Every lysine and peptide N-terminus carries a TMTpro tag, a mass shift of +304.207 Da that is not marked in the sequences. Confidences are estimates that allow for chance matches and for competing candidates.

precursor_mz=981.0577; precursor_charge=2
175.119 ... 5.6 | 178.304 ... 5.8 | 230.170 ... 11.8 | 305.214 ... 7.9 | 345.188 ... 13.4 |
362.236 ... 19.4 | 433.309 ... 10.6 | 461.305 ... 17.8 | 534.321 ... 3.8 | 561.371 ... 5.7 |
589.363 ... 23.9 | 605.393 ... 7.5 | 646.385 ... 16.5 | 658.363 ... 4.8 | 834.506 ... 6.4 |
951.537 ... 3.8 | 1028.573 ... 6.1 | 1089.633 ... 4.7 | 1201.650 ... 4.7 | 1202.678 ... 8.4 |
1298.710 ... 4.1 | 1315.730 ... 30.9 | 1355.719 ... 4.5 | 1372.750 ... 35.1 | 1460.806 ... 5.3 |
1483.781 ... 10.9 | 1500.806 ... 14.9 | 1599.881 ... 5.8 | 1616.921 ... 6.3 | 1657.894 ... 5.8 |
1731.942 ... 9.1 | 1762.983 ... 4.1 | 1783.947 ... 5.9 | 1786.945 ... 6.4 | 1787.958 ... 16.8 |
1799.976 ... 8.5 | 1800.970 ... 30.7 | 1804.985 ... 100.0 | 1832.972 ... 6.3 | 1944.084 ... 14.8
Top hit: GVQGP(ox)P(ox)GPTGKP(ox)GR - 70%
Precursor neutral mass: 1960.101 Da
Peak identities: 175.12 is y1 | 305.21 is intact tag | 345.19 is y3 | 362.24 is b1 | 433.31 is a2 | 461.31 is b2 | 561.37 is a3 | 589.36 is b3 | 646.39 is b4 | 658.36 is y10 2+ | 834.51 is y5 | 1089.63 is y8 | 1202.68 is y9 | 1298.71 is y10-NH3 | 1315.73 is y10 | 1355.72 is y11-NH3 | 1372.75 is y11 | 1483.78 is y12-NH3 | 1500.81 is y12 | 1599.88 is y13 | 1616.92 is b11

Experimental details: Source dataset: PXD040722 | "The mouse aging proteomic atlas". The sample under study is from Mus musculus. The proteins had been digested by trypsin. MS/MS acquired on Orbitrap Fusion Lumos.